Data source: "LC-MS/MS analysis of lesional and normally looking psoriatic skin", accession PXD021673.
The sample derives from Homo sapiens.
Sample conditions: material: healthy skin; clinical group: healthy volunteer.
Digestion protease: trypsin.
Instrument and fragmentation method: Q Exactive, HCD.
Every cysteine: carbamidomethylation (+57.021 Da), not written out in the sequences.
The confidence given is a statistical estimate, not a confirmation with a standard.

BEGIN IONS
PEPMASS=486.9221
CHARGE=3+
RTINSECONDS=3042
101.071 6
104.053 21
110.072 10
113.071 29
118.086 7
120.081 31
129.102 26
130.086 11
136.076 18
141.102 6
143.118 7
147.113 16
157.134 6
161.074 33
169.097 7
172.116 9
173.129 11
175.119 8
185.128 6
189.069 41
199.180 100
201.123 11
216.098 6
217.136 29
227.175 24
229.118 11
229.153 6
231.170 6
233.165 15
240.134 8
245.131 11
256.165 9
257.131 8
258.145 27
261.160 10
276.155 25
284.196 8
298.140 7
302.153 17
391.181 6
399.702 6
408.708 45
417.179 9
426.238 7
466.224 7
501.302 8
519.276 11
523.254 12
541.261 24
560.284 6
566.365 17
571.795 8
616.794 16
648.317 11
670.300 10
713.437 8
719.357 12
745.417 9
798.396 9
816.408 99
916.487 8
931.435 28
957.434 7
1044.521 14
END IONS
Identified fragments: imm M at 104.053; y1-H2O at 129.102; y1-NH3 at 130.086; int. PA-CO at 141.102; y1 at 147.113; int. GM-CO at 161.074; int. PA at 169.097; int. GM at 189.069; a2 at 199.180; int. LD-CO at 201.123; int. ML-CO at 217.136; b2 at 227.175; int. LD at 229.118; int. ML at 245.131; y2-H2O at 258.145; y2 at 276.155; b3 at 284.196; int. PAE at 298.140; int. LGM at 302.153; y3 at 391.181; y7-H2O^2 at 399.702; y7^2 at 408.708; int. GMLD at 417.179; y8^2 at 466.224; y4 at 519.276; int. PAEKD at 541.261; y11^2 at 616.794; y5 at 648.317; int. PAEKDE at 670.300; y6 at 719.357; y7-H2O at 798.396; y7 at 816.408; y8 at 931.435; y9 at 1044.521
Proposed sequence: LLGMLDPAEKDEK
Probability correct: 99%
PTMs: none; Error: +0.6 ppm; Matched intensity: 71%; Bond coverage: 11 of 12; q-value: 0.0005; Source protein: Peroxiredoxin-6 (PRDX6, P30041); Location: 113-125; Species: Homo sapiens